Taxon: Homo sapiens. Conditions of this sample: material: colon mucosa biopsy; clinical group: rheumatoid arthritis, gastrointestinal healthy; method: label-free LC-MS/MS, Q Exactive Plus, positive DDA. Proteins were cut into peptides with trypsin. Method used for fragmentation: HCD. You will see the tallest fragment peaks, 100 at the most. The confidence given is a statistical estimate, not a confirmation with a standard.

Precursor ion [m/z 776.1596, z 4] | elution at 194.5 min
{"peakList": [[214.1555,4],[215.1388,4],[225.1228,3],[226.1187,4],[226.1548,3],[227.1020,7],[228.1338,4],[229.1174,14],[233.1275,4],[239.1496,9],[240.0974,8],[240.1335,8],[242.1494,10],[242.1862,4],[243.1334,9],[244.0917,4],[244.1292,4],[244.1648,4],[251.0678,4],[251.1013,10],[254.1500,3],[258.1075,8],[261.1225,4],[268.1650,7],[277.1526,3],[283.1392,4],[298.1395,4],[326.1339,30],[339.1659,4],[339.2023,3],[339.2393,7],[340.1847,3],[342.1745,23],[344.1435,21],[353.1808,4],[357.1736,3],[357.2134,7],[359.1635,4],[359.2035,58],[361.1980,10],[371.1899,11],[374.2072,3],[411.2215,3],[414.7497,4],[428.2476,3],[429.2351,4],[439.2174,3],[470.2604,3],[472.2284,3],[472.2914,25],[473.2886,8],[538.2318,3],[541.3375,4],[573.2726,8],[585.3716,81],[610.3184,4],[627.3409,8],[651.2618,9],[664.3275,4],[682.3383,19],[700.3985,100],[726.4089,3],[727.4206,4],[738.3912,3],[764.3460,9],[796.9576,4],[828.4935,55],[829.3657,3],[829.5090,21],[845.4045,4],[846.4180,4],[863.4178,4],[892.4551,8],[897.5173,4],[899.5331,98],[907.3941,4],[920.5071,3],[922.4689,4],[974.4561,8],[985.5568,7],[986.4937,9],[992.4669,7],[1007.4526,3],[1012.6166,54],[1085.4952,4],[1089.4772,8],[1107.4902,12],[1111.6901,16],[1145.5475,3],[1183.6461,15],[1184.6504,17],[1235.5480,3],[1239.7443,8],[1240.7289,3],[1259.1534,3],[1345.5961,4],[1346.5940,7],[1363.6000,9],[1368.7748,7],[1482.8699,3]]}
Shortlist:
1) EVDLKDYEDQQKQLEQVIAKDLLPSR with an M+1 precursor (85%)
2) none of these (15%)
Mods: none | Monoisotopic mass: 3099.6088 Da | Order taken from the database: E1-V2, L4-Y7, K12-L14, P24-R26
Fragment matches: 214.1555 (int(QL-CO)); 215.1388 (int(LE-CO)); 225.1228 (int(LE-H2O)); 228.1338 (y(4)-NH3 2+); 229.1174 (b(2)); 240.0974 (int(EQ-H2O)); 242.1494 (int(QL)); 242.1862 (int(LK)); 243.1334 (int(LE)); 244.0917 (int(DQ)); 244.1292 (int(KD)); 258.1075 (int(EQ)); 326.1339 (b(3)-H2O); 342.1745 (y(3)-NH3); 344.1435 (b(3)); 353.1808 (int(QLE-H2O)); 357.2134 (int(DLK)); 359.2035 (y(3)); 371.1899 (int(QLE)); 414.7497 (y(7) 2+); 428.2476 (int(IAKD)); 439.2174 (b(4)-H2O); 470.2604 (int(LEQV)); 472.2914 (y(4)); 585.3716 (y(5)); 682.3383 (b(6)-H2O); 700.3985 (y(6)); 796.9576 (y(14)-NH3 2+); 828.4935 (y(7)); 845.4045 (b(7)-H2O); 863.4178 (b(7)); 899.5331 (y(8)); 974.4561 (b(8)-H2O); 992.4669 (b(8)); 1012.6166 (y(9)); 1089.4772 (b(9)-H2O); 1107.4902 (b(9)); 1111.6901 (y(10)); 1235.5480 (b(10)); 1239.7443 (y(11)); 1345.5961 (b(11)-H2O); 1346.5940 (b(11)-NH3); 1363.6000 (b(11)); 1368.7748 (y(12))